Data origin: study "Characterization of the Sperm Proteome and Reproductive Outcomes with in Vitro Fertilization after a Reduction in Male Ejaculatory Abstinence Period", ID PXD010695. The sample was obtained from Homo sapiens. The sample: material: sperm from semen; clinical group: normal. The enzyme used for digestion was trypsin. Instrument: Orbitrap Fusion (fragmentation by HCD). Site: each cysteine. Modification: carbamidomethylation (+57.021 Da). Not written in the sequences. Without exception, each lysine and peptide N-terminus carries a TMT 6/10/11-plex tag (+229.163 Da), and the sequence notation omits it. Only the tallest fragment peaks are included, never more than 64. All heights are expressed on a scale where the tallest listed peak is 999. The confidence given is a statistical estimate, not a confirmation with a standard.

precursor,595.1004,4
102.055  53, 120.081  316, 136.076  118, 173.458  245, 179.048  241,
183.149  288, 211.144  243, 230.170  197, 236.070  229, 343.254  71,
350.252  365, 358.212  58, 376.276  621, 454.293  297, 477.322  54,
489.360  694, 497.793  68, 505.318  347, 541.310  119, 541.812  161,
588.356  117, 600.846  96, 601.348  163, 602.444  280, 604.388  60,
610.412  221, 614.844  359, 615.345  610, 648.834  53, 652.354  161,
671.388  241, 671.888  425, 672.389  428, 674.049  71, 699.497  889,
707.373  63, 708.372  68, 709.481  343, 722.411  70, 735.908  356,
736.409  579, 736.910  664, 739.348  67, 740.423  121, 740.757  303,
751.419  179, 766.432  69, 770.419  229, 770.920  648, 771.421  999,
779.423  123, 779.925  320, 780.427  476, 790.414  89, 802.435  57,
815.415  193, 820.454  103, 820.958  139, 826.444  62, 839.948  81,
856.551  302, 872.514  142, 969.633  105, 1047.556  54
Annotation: nothing assigned
Best candidate: unknown
Precursor neutral mass: 2376.372 Da